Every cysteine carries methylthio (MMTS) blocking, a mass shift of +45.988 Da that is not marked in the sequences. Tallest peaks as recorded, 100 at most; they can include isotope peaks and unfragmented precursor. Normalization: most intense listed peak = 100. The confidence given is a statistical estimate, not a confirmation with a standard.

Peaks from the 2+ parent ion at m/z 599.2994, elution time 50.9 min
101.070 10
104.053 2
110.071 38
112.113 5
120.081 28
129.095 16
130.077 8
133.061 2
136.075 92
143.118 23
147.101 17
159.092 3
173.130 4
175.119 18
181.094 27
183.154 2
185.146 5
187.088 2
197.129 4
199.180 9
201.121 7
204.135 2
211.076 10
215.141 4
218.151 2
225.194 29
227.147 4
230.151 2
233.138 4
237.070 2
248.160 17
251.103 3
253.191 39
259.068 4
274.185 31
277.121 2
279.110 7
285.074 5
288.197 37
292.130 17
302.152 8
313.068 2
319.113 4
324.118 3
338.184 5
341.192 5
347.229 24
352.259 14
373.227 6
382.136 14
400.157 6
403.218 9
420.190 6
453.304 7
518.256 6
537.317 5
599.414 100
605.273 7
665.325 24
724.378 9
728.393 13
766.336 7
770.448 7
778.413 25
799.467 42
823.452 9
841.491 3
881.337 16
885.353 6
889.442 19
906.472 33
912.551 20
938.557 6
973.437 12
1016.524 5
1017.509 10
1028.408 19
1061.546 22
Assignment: YQQLFDDLR
How sure: 0.99
Mods: none
Chemical formula: C54H80N14O17
Calculated monoisotopic mass: 1196.5826 Da
Precursor error: +1.4 ppm
Explained peaks: 136.08 = imm(Y), 288.20 = y2, 906.47 = y7, 120.08 = imm(F), 778.41 = y6, 665.33 = y5, 889.44 = y7-NH3, 175.12 = y1, 292.13 = b2, 101.07 = imm(Q), 1017.51 = y8-NH3, 518.26 = y4, 420.19 = b3, 1016.52 = y8-H2O

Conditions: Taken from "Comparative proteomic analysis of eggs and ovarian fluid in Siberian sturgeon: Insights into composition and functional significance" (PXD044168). Organism of origin: Acipenser baerii. Cleaved with trypsin. MS used: Orbitrap Exploris 480.